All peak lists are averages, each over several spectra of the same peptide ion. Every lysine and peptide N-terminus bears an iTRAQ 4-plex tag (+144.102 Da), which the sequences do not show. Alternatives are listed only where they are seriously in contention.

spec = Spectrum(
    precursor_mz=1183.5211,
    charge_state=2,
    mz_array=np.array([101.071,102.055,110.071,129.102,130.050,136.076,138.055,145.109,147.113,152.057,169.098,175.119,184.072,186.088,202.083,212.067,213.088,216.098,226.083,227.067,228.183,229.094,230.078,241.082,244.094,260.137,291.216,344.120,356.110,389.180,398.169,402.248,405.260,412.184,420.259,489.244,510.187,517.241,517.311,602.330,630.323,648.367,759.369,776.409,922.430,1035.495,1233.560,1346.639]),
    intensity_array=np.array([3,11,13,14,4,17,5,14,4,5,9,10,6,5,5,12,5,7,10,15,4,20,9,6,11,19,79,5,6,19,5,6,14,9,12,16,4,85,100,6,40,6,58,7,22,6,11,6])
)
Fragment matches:
ion	m/z
y1	291.216
y2	420.259
y3	517.311
y5	776.409
b1	260.137
b2	389.180
b3	517.241
b4	630.323
b5	759.369
b6	922.430
y2-H2O	402.248
y11-H3PO4	1346.639
a3	489.244
a4	602.330
Imm-Q	101.071
Imm-E	102.055
Imm-Y	136.076
tag ion	145.109
Best match: DEQIEYIS(ph)ESGDMQPEK
Conf.: likely, 65%
Alternatives: DEQIEYISES(ph)GDMQPEK - long shot, 30%

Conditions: Species sampled: Plasmodium falciparum. Which fragmentation method? HCD.